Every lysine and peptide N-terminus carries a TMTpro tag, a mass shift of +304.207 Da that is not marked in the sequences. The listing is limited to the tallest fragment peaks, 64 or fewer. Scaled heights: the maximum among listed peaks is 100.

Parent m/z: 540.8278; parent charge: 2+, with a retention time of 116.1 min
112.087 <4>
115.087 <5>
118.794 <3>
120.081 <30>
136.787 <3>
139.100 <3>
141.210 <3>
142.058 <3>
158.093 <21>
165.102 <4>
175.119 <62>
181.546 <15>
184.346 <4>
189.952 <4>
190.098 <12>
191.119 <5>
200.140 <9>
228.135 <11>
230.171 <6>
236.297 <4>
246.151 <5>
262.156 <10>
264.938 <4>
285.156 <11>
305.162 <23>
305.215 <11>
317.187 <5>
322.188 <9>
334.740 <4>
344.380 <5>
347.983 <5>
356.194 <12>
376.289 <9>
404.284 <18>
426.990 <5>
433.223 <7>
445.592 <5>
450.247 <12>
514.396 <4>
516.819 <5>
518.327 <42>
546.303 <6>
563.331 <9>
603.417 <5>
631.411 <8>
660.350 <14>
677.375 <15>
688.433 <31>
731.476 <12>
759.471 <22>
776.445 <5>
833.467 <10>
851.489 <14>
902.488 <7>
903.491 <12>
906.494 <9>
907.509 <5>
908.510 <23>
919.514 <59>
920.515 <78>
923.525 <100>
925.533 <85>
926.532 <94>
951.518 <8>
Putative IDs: {"VNLGAFR": "99%"}
Calculated monoisotopic mass: 1079.6412 Da; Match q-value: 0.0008; Protein match: COP9 signalosome complex subunit 5 (Cops5, O35864); Protein positions: 181-187
Interpreted peaks:
ion	m/z
immonium R-NH3	112.09
immonium F	120.08
y1-NH3	158.09
y1	175.12
int(NLG)	285.16
y2-NH3	305.16
intact tag	305.22
y2	322.19
int(NLGA)	356.19
a1	376.29
b1	404.28
y4-NH3	433.22
y4	450.25
b2	518.33
y5-NH3	546.30
y5	563.33
a3	603.42
b3	631.41
y6-NH3	660.35
y6	677.38
b4	688.43
a5	731.48
b5	759.47

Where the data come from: The sample was taken from Mus musculus. Protease for the digest: trypsin. The data come from Orbitrap Fusion.